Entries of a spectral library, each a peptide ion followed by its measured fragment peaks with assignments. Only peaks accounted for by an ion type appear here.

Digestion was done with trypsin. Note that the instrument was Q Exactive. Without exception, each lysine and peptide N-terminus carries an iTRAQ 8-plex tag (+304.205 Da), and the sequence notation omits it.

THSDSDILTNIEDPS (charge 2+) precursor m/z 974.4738
110.072 31 immonium H
185.093 16 y2-H2O
200.140 14 int NI-CO
203.103 100 y2
213.087 9 int DP
215.140 4 int LT
216.098 23 int TN
228.134 10 int NI
300.119 6 y3-H2O
305.210 10 cleaved tag
318.130 12 y3
329.182 11 int LTN
358.160 6 int IED
406.256 10 b1
515.316 4 a2
530.763 59 b7 2+
543.313 15 b2
587.304 23 b8 2+
628.822 45 b9-H2O 2+
637.827 7 b9 2+
685.846 11 b10-H2O 2+
686.338 9 b10-NH3 2+
694.847 10 b10 2+
745.374 19 b4
929.421 7 b6-H2O
947.433 59 b6
1060.520 29 b7
1173.590 18 b8
1256.629 10 b9-H2O
1388.685 11 b10
Confidence: 99%

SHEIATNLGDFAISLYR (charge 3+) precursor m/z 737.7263
102.055 15 immonium E
110.071 60 immonium H
136.075 37 immonium Y
173.128 9 int IS-CO
175.118 30 y1
183.112 10 int IS-H2O
201.122 9 int IS
256.147 12 b2-H2O 2+
265.153 40 b2 2+
305.208 24 cleaved tag
329.674 100 b3 2+
386.216 48 b4 2+
392.239 18 b1
421.734 36 b5 2+
463.252 34 b6-H2O 2+
520.273 17 b7-H2O 2+
529.293 22 b2
538.290 14 y4
651.383 18 y5
658.340 38 b3
671.844 10 b10 2+
722.414 15 y6
771.423 12 b4
842.464 10 b5
869.484 34 y7
984.519 11 y8
1041.537 48 y9
1154.608 10 y10
Confidence: 99%

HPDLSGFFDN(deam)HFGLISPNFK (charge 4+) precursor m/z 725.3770
110.071 67 immonium H
157.097 5 int SP-CO
167.081 5 int SP-H2O
184.107 6 int PN-CO
185.091 8 int SP
201.122 5 int LS
212.102 17 int PN
213.086 45 int PD
221.636 21 b1 2+
253.092 5 int N(deam)H
285.133 6 int HF
305.207 23 cleaved tag
326.169 6 int PDL
327.676 73 b3 2+
384.217 14 b4 2+
396.728 7 y4-NH3 2+
405.242 12 y4 2+
414.270 39 a1
418.727 6 b5-H2O 2+
427.735 12 b5 2+
442.266 100 b1
447.239 10 b6-H2O 2+
451.312 42 y1
456.244 20 b6 2+
524.913 17 b11 3+
529.777 8 b7 2+
592.943 14 b13 3+
598.380 25 y2
654.343 6 b3
695.395 5 y3-NH3
712.424 13 y3
718.334 9 b10 2+
786.860 8 b11 2+
809.473 34 y4
888.906 8 b13 2+
896.505 22 y5
1179.683 6 y8
Confidence: 90%